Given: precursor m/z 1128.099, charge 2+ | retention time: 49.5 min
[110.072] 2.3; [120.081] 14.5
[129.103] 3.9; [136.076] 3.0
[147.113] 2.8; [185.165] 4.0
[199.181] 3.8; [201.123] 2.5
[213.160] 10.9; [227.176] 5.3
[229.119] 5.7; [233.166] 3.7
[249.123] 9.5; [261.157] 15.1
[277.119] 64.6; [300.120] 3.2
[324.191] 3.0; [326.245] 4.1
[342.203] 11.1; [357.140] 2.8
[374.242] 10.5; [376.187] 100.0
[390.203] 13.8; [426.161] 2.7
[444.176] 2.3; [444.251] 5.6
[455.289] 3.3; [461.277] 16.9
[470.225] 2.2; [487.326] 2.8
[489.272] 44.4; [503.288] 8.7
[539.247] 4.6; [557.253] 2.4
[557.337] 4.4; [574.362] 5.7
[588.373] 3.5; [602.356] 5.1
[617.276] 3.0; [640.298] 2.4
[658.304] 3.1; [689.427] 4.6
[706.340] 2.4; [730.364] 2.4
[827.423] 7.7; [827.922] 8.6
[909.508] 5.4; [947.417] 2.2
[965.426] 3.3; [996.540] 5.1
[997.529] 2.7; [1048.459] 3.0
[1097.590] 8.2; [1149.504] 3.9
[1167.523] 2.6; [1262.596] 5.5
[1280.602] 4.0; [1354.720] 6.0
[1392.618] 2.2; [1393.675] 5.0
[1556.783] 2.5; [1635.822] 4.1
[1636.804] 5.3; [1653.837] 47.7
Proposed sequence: FEVLIPSDGSITSGYTTIINK
ID confidence: near certain
PTMs: none
Explained intensity: 83%
Bond coverage: 15 of 20
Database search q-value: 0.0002
Residues whose order the peaks leave open: F1-E2, S7-D8, G9-I11, G14-Y15
Marked peaks:
b3: 376.187
b2: 277.119
y16: 1653.837
b4: 489.272
a4: 461.277
y2: 261.157
immonium F: 120.081
internal EVL: 342.203
internal VL: 213.160
y3: 374.242
a2: 249.123
y16^2 13C: 827.922
y10: 1097.590
y16^2: 827.423
y13: 1354.720
a5: 574.362
internal EV: 229.119
y8: 909.508
internal LI: 227.176
y16-NH3: 1636.804
y9: 996.540
b5: 602.356
y6: 689.427
internal VLI: 326.245
y16-H2O: 1635.822
internal VL-CO: 185.165
y1-H2O: 129.103
internal LI-CO: 199.181
y5: 588.373
internal EVLI: 455.289
internal PSD: 300.120
internal EVL-H2O: 324.191
immonium Y: 136.076
internal PSDG: 357.140
y4: 487.326
y1: 147.113
y15: 1556.783
internal SI: 201.123
internal PSDGS: 444.176

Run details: Enzyme used for proteolysis: trypsin. Acquisition was done on Q Exactive.